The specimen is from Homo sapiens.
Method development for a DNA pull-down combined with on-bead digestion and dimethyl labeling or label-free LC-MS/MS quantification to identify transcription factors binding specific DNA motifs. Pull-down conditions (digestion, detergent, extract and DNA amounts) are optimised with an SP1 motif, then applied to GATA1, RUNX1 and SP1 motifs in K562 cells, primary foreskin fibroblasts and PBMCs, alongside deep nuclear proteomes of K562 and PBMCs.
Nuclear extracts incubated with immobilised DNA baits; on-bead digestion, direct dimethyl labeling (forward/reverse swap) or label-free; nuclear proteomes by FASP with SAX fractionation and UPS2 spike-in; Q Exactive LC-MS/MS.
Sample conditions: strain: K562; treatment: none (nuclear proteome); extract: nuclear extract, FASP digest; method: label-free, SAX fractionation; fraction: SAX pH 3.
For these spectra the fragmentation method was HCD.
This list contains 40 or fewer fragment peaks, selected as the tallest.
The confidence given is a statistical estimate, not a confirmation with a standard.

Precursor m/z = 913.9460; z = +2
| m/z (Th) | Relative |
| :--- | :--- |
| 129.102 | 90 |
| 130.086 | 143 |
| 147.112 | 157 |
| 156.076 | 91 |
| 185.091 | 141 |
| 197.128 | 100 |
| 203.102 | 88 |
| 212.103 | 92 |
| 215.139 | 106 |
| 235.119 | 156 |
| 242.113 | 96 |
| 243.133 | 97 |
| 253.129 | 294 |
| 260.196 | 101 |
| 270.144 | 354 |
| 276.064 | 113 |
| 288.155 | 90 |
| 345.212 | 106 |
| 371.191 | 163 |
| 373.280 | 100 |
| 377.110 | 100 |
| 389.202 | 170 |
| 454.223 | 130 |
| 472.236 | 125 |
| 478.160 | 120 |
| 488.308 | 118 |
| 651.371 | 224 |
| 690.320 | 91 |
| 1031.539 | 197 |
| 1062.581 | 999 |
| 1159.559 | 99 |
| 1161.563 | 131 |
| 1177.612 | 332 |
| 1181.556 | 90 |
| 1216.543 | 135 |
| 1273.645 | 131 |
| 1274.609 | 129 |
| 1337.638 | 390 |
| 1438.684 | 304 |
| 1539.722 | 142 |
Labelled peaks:
| m/z | ion |
|---|---|
| 147.112 | y1 |
| 260.196 | y2 |
| 373.280 | y3 |
| 488.308 | y4 |
| 651.371 | y5 |
| 1062.581 | y9 |
| 1177.612 | y10 |
| 1337.638 | y11 |
| 1438.684 | y12 |
| 1539.722 | y13 |
| 288.155 | b3 |
| 389.202 | b4 |
| 129.102 | y1-H2O |
| 130.086 | y1-NH3 |
| 270.144 | b3-H2O |
| 371.191 | b4-H2O |
| 472.236 | b5-H2O |
| 185.091 | int(PS) |
| 197.128 | int(LT-H2O) |
| 203.102 | int(TT) |
| 215.139 | int(LT) |
| 276.064 | int(C(cam)D) |
| 377.110 | int(TC(cam)D) |
| 478.160 | int(TTC(cam)D) |
Candidates, best first:
1. SSLTTC(cam)DPSNIYDLIK (99%)
Modified residues: carbamidomethylation on C6; Formula: C78H127N19O29S; Calculated monoisotopic mass: 1825.8768 Da; Explained intensity: 70%; Backbone bonds with an ion: 10 of 15; Neutral mass: 1825.877 Da; Residues the ladder does not order: S1-L3, P8-I11